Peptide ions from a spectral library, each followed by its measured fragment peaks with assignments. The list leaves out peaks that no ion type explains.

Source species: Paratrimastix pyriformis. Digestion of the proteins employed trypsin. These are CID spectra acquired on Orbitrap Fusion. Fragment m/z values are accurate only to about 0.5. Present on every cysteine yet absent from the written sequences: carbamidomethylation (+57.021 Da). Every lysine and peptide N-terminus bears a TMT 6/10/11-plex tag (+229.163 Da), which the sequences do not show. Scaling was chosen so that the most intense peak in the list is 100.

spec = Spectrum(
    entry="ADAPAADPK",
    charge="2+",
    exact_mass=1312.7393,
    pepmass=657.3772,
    m_z=[301.27,376.34,416.20,417.12,473.37,474.38,487.39,648.45,726.39,827.43,841.50,898.55],
    y=[2,2,15,1,100,4,10,5,2,5,91,6],
    label=["b1","y1","b2","b2 13C","y2","y2 13C","b3","precursor-H2O²⁺","b6","y6","b7","y7"]
)
Assignment confidence: 99%